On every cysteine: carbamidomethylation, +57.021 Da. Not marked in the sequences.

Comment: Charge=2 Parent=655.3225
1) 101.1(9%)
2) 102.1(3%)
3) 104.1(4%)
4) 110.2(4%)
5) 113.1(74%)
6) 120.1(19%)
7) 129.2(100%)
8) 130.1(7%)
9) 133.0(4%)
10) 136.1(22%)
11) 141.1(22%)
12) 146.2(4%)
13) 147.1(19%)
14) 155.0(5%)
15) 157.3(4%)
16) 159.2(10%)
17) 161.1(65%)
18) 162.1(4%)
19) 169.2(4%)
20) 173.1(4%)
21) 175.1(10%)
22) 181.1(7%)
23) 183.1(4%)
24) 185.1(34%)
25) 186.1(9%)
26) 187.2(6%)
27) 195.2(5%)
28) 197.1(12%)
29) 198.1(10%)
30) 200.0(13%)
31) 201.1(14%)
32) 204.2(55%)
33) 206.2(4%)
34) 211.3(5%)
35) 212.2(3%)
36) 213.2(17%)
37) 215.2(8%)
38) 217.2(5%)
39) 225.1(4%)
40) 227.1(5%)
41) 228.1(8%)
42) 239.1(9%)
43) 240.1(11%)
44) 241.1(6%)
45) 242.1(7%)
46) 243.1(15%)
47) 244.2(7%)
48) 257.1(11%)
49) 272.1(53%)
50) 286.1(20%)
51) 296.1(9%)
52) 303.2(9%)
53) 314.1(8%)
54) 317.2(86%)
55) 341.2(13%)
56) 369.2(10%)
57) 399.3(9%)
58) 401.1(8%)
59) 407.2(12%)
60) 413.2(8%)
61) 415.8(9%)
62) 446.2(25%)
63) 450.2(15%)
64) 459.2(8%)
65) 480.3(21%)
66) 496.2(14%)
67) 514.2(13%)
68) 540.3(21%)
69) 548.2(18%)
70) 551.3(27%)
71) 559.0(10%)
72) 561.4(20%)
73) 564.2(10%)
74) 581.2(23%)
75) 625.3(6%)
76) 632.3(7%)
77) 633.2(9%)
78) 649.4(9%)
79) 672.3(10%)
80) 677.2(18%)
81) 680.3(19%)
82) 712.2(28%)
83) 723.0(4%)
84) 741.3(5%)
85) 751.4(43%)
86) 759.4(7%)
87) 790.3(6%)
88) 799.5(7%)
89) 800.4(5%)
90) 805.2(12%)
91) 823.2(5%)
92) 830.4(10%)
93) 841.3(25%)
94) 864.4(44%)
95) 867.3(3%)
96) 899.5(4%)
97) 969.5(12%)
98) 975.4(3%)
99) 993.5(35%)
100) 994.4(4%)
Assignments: immonium M 104.1, immonium F 120.1, y1 175.1, a2 185.1, b2-18 195.2, b2 213.2, y2-17 286.1, y2 303.2, b3 341.2, y3 450.2, y4-17 564.2, y4 581.2, y5 712.2, y6 841.3, y7 969.5
Candidates, best first:
1) LVQQEMMFQR - 90%
Modifications: none
Elemental formula: C56H92N16O16S2
Mass error: -1.1 ppm
Intensity explained: 16%
Bonds covered: 8 of 9
Order not fixed by the main ion series: L1-V2

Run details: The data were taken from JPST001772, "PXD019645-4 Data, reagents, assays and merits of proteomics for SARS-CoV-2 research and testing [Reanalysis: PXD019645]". Proteolysis: trypsin. Note that the instrument was Orbitrap Fusion Lumos. Fragment masses are of low resolution, good to about 0.5 m/z.